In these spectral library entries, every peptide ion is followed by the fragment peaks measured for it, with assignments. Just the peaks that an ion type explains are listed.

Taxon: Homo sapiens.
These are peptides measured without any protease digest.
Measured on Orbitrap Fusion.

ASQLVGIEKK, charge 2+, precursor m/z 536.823
129.102 27 y1-H2O
130.086 5 y1-NH3
141.066 5 b2-H2O
143.118 4 int(GI-CO)
147.113 10 y1
159.076 7 b2
171.113 5 int(GI)
198.087 3 int(SQ-H2O)
213.160 3 int(LV)
216.098 17 int(SQ)
240.135 26 int(EK-H2O)
242.150 5 int(QL)
257.197 5 y2-H2O
258.145 9 int(EK)
269.124 20 b3-H2O
270.181 8 int(LVG)
275.208 28 y2
287.135 24 b3
300.155 5 int(GIE)
329.182 7 int(SQL)
371.229 4 int(IEK)
386.240 13 y3-H2O
399.224 9 int(VGIE)
404.251 17 y3
428.250 3 int(SQLV)
448.782 13 y8-H2O(2+)
449.274 14 y8-NH3(2+)
501.304 7 y9(2+)
517.334 8 y4
556.348 4 y5-H2O
574.356 89 y5
655.416 5 y6-H2O
673.425 100 y6
786.509 87 y7
896.558 4 y8-H2O
897.542 20 y8-NH3
914.567 11 y8
1001.599 4 y9
1072.634 13 parent
Posterior probability: 0.99

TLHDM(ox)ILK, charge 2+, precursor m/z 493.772
110.071 44 imm H
129.102 42 y1-H2O
130.087 30 y1-NH3
147.113 35 y1
187.144 100 a2
215.139 10 b2
260.197 25 y2
352.199 11 b3
354.705 34 y6-CH4SO(2+)
376.155 8 int(DM(ox)I)
386.706 40 y6(2+)
400.130 19 int(HDM(ox))
449.214 27 b4-H2O
456.318 10 y4-CH4SO
467.226 14 b4
513.213 40 int(LHDM(ox))
550.263 6 b5-CH4SO
571.347 23 y5-CH4SO
596.250 7 b5-H2O
614.261 43 b5
635.344 29 y5
663.348 7 b6-CH4SO
699.349 12 a6
708.406 75 y6-CH4SO
727.345 13 b6
772.403 40 y6
Posterior probability: 0.99